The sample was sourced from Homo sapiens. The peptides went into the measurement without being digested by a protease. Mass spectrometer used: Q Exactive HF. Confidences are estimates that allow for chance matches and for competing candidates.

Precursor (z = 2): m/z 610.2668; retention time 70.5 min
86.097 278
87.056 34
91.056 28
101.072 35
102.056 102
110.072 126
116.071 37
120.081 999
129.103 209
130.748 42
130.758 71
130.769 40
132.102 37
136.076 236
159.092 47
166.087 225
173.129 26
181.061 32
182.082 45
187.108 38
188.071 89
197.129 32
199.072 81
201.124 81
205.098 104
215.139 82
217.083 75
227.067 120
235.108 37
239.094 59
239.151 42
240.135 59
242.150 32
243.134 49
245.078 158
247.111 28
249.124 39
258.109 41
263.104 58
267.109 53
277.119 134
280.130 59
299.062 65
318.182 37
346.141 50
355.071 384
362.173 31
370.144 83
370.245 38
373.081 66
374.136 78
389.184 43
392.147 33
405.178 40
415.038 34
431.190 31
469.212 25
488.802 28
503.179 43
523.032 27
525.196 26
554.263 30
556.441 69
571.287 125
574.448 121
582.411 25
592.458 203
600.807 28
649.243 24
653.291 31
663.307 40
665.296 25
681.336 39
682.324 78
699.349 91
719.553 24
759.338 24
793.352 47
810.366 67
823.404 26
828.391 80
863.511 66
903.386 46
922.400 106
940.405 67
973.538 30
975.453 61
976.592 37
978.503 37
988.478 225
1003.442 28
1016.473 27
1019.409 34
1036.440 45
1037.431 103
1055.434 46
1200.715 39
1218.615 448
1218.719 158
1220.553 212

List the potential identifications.
EDFEQKYNF, 0.99

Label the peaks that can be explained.
166.087: y1, 280.130: y2, 571.287: y4, 699.349: y5, 828.391: y6, 975.453: y7, 245.078: b2, 392.147: b3, 649.243: b5, 940.405: b7, 263.104: y2-NH3, 554.263: y4-NH3, 682.324: y5-NH3, 227.067: b2-H2O, 374.136: b3-H2O, 503.179: b4-H2O, 759.338: b6-H2O, 922.400: b7-H2O, 1036.440: b8-H2O, 1037.431: b8-NH3, 102.056: a1, 217.083: a2, 405.178: int FEQ, 87.056: N immonium, 101.072: Q immonium, 120.081: F immonium, 136.076: Y immonium
Likely also present: HEEEKSYLW (2+), giving 205.098: y1, 267.109: b2, 318.182: y2, 525.196: b4, 653.291: b5, 903.386: b7, 1016.473: b8